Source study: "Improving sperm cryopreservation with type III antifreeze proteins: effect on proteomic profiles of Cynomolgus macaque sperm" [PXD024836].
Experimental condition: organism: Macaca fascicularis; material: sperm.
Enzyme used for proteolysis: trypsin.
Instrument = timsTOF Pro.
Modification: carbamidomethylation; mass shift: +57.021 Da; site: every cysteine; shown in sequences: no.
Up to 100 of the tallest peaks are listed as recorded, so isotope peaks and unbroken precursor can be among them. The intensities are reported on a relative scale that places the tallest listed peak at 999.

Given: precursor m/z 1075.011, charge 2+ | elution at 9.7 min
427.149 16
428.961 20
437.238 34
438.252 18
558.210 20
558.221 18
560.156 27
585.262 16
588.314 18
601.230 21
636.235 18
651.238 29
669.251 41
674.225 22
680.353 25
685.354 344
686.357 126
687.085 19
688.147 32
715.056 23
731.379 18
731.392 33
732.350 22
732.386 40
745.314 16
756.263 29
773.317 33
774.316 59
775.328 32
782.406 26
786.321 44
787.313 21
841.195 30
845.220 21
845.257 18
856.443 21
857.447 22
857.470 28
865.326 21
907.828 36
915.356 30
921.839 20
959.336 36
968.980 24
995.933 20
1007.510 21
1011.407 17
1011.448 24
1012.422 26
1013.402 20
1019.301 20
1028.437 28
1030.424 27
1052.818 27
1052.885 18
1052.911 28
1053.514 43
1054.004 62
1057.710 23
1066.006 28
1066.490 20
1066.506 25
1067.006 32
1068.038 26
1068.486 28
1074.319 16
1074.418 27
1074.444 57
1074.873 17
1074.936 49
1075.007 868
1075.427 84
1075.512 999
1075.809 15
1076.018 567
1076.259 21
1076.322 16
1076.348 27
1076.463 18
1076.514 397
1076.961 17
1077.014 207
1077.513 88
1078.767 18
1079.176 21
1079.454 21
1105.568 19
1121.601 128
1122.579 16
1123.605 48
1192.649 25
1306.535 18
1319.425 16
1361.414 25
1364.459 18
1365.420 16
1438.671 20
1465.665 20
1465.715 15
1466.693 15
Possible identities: {"NTNNNQSPSAPPAK(carb)PPSTQR": "very low, 35%"}
Labelled peaks: 427.149 [b4-NH3], 558.221 [b5], 588.314 [y5], 669.251 [b6-NH3], 680.353 [y13-NH3++], 685.354 [y6], 686.357 [y6 M+1], 732.386 [y14++], 773.317 [b7], 1007.510 [y9-NH3], 1011.407 [b10-NH3], 1028.437 [b10], 1066.006 [precursor-H2O++], 1066.490 [precursor-NH3++], 1066.506 [precursor-H2O++ M+1], 1067.006 [precursor-H2O++ M+2], 1121.601 [y10], 1192.649 [y11]